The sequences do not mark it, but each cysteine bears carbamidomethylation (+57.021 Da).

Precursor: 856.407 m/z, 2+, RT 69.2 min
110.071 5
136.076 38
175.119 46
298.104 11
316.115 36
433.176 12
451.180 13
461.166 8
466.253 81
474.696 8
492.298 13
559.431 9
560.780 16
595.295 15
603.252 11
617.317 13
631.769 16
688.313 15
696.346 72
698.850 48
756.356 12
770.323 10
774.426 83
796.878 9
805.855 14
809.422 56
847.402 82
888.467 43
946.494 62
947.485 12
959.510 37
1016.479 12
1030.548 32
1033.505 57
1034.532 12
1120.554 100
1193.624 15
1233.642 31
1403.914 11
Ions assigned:
- 175.12: y(1)
- 466.25: y(4)
- 595.30: y(5)
- 696.35: y(6)
- 809.42: y(7)
- 946.49: y(8)
- 1033.51: y(9)
- 1120.55: y(10)
- 560.78: y(10)^2+
- 1233.64: y(11)
- 617.32: y(11)^2+
- 698.85: y(12)^2+
- 756.36: y(13)^2+
- 316.12: b(3)
- 1016.48: b(9)
- 298.10: b(3)-H2O
- 461.17: b(4)-H2O
- 847.40: parent-H2O^2+
- 110.07: Imm-H
- 136.08: Imm-Y
Plausible peptides:
1. EADYLSSHLTEGPHR, 0.99
Modifications: none
Molecular formula: C73H110N22O26
Intensity explained: 68%
Cleavages seen: 11 of 14
Protein: Tudor-interacting repair regulator protein (NUDT16L1, Q9BRJ7)
Protein positions: 93-107
Protein's organism: Homo sapiens
Measured neutral mass: 1710.799 Da
Order not shown by the fragments: E1-A2, G12-H14

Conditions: Derived from Homo sapiens. Fragmentation | HCD.